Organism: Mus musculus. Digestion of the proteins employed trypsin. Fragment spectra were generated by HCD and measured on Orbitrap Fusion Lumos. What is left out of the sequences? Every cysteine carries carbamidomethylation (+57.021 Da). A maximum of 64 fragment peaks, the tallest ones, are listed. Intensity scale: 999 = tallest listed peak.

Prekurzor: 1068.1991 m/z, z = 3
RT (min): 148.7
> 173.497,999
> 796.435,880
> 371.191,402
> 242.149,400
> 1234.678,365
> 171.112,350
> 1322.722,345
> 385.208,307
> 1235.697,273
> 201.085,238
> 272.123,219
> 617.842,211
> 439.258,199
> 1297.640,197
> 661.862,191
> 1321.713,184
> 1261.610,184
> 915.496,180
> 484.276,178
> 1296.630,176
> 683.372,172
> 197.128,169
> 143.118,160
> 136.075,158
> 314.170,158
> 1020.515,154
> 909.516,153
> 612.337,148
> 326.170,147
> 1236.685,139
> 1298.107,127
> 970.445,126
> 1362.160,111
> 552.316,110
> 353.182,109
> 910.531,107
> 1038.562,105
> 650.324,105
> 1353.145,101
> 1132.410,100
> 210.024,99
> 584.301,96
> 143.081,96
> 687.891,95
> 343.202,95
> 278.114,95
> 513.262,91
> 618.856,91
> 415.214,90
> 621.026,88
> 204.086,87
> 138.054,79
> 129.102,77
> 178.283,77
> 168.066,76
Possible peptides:
1. VAAELQAGTCYINNYNVSPVELPFGGYKK	0.90
PTMs: only the fixed ones | Matched intensity: 52% | Protein: 4-trimethylaminobutyraldehyde dehydrogenase (Aldh9a1, Q9JLJ2) | Location: 434-462 | Precursor neutral mass: 3201.575 Da
Assigned peaks:
> 173.497,999 = ?
> 796.435,880 = y7
> 371.191,402 = b4
> 242.149,400 = b3
> 1234.678,365 = y11
> 171.112,350 = b2
> 1322.722,345 = ?
> 385.208,307 = internal AAEL
> 1235.697,273 = ?
> 201.085,238 = ?
> 272.123,219 = internal AAE
> 617.842,211 = y11^2
> 439.258,199 = internal PVEL
> 1297.640,197 = ?
> 661.862,191 = ?
> 1321.713,184 = y12
> 1261.610,184 = ?
> 915.496,180 = ?
> 484.276,178 = b5
> 1296.630,176 = ?
> 683.372,172 = b7
> 197.128,169 = ?
> 143.118,160 = a2
> 136.075,158 = imm(Y)
> 314.170,158 = internal AEL
> 1020.515,154 = ?
> 909.516,153 = y8
> 612.337,148 = b6
> 326.170,147 = internal PVE
> 1236.685,139 = ?
> 1298.107,127 = ?
> 970.445,126 = ?
> 1362.160,111 = ?
> 552.316,110 = y5
> 353.182,109 = b4-18
> 910.531,107 = ?
> 1038.562,105 = y9
> 650.324,105 = internal PFGGYK
> 1353.145,101 = ?
> 1132.410,100 = ?
> 210.024,99 = ?
> 584.301,96 = ?
> 143.081,96 = ?
> 687.891,95 = ?
> 343.202,95 = ?
> 278.114,95 = internal GGY
> 513.262,91 = ?
> 618.856,91 = ?
> 415.214,90 = ?
> 621.026,88 = ?
> 204.086,87 = ?
> 138.054,79 = ?
> 129.102,77 = y1-18
> 178.283,77 = ?
> 168.066,76 = ?